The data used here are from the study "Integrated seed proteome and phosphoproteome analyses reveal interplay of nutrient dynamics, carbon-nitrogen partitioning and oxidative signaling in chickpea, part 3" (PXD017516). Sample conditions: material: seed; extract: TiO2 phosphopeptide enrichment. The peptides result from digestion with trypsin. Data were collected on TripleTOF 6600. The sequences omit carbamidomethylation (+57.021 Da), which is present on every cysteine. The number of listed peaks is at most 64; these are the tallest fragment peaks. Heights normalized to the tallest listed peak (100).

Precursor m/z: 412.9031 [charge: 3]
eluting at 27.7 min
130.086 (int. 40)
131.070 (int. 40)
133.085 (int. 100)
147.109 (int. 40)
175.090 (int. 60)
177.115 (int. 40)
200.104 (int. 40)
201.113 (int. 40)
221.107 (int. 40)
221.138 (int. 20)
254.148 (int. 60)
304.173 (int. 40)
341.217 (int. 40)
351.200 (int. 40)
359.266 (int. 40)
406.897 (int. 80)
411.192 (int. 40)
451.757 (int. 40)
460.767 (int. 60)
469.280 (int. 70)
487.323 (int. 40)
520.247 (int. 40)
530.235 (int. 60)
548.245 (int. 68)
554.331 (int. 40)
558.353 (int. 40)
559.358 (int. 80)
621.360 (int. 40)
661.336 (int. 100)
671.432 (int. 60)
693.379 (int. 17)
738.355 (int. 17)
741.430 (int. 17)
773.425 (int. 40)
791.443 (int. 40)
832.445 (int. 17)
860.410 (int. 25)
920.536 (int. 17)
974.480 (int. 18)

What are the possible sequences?
EGLEHLAQLVK
Posterior probability: 0.99

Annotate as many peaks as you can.
- y1-NH3, 130.086
- internal-AQ, 200.104
- internal-QLV, 341.217
- y3, 359.266
- precursor-H2O+++, 406.897
- b4-H2O, 411.192
- y8-NH3++, 460.767
- y8++, 469.280
- y4, 487.323
- b5-H2O, 548.245
- y10++, 554.331
- y5, 558.353
- b6-H2O, 661.336
- y6, 671.432
- b8-H2O, 860.410
- y8-NH3, 920.536
- b9-NH3, 974.480

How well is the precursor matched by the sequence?
Taking 412.9031 as the calculated m/z, the error equals +0.1 ppm.

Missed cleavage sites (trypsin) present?
None.

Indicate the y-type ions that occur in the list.
y3, y4, y5, y6, y8 and y10.

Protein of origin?
Chloroplast envelope quinone oxidoreductase homolog (LOC101510505, A0A1S2YL16), residues 283 to 293.